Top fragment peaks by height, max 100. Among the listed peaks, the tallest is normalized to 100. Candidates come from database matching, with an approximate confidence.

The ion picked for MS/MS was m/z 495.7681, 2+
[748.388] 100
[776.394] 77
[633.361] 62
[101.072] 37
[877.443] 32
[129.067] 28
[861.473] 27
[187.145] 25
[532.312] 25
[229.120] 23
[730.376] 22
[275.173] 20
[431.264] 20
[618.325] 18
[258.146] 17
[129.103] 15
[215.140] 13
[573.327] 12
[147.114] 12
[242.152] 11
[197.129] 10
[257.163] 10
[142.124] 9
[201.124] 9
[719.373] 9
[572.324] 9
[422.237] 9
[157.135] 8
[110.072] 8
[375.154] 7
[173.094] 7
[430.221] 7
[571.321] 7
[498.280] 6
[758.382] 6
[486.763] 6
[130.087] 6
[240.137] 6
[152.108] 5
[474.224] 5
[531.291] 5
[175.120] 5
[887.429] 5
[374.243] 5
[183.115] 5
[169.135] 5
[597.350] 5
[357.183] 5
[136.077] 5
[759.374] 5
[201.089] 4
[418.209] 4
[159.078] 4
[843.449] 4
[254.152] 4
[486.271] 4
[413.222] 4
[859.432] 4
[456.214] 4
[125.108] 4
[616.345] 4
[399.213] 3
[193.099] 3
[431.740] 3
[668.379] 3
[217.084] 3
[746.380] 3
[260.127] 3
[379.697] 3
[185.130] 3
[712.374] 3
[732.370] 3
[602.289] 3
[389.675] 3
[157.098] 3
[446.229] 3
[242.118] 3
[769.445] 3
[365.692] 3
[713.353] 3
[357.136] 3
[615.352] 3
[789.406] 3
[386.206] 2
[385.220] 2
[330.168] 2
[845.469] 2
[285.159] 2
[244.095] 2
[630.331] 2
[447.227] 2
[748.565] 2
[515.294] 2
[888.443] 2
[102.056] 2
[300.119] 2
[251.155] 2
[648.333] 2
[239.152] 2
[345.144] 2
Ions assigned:
418.209	y(3)
531.291	y(4)
618.325	y(5)
719.373	y(6)
776.394	y(7)
877.443	y(8)
215.140	b(2)
573.327	b(6)
244.095	y(2)-H2O
758.382	y(7)-H2O
759.374	y(7)-NH3
379.697	y(7)-H2O++
859.432	y(8)-H2O
430.221	y(8)-H2O++
197.129	b(2)-H2O
254.152	b(3)-H2O
187.145	a(2)
486.763	precursor-H2O++
260.127	internal-TGT
385.220	internal-LRD
101.072	immonium Q
Hits:
1. LTGTSLRDQ	0.98
Monoisotopic mass: 989.5142 Da
Share of listed intensity explained: 30%
Cleavages seen: 6 of 8
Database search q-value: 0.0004
Protein's organism: Acididesulfobacillus acetoxydans
Order taken from the database: R7-Q9
Probable co-eluting peptide: GALDTTGVQK/2 at m/z 495.27, with b(2) 129.067, y(1) 147.114, b(3) 242.152, y(2) 275.173, y(3) 374.243, y(4) 431.264, y(5) 532.312, y(6) 633.361, y(7) 748.388, y(8) 861.473

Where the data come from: Organism: Acididesulfobacillus acetoxydans. Conditions of this sample: strain: DSM 29876; material: cells; medium: anoxic basal medium with glycerol and yeast extract; time: mid-exponential phase; treatment: nitrate as electron acceptor (20 mM nitrate). Digestion protease: trypsin. MS/MS on Orbitrap Exploris 480, fragmentation by HCD.